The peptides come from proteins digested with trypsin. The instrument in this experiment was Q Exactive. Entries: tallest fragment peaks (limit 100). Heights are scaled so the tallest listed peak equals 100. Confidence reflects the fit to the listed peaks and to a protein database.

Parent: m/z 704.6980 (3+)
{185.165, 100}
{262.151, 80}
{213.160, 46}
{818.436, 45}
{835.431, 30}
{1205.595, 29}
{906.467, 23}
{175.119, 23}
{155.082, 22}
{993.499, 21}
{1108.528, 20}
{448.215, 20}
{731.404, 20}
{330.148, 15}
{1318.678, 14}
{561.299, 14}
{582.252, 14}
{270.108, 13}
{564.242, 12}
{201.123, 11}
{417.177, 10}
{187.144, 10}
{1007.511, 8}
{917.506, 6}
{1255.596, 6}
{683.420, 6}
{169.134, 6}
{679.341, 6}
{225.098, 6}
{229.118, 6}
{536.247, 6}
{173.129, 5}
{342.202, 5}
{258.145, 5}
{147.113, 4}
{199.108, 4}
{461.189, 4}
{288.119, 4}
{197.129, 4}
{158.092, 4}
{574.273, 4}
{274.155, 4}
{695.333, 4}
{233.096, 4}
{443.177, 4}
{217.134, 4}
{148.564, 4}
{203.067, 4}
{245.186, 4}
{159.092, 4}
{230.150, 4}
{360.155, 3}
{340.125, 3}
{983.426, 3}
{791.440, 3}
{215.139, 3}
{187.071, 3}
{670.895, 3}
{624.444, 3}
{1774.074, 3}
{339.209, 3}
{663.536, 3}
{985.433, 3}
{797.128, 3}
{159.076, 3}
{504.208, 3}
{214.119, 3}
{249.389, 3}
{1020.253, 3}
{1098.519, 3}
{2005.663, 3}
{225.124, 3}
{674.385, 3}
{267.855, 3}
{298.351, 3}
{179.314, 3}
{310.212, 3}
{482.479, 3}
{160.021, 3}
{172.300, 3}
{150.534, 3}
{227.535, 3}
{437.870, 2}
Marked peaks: 175.119 [y1], 262.151 [y2], 448.215 [y4], 561.299 [y5], 674.385 [y6], 731.404 [y7], 818.436 [y8], 917.506 [y9], 1205.595 [y12], 1318.678 [y13], 213.160 [b2], 342.202 [b3], 158.092 [y1-NH3], 360.155 [y3-NH3], 185.165 [a2], 159.076 [internal AD-CO], 187.071 [internal AD], 201.123 [internal VE-CO], 203.067 [internal DS], 225.098 [internal SH], 229.118 [internal VE], 258.145 [internal AVS], 340.125 [internal DSH]
Top hit: IVEIDSHIGC[Carbamidomethyl]AVSGLIADSR
Confidence: 0.99
Other possibilities: none
Formula: C89H150N26O31S
Mass error: +1.9 ppm
Explained intensity: 55%
Cleavages seen: 12 of 19
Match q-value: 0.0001
Looks chimeric with: GPFDSAGVDEFLR [z=2] - 155.082 [b2], 417.177 [b4], 504.208 [b5], 679.341 [y5], 835.431 [y7], 906.467 [y8], 993.499 [y9], 1108.528 [y10], 1255.596 [y11]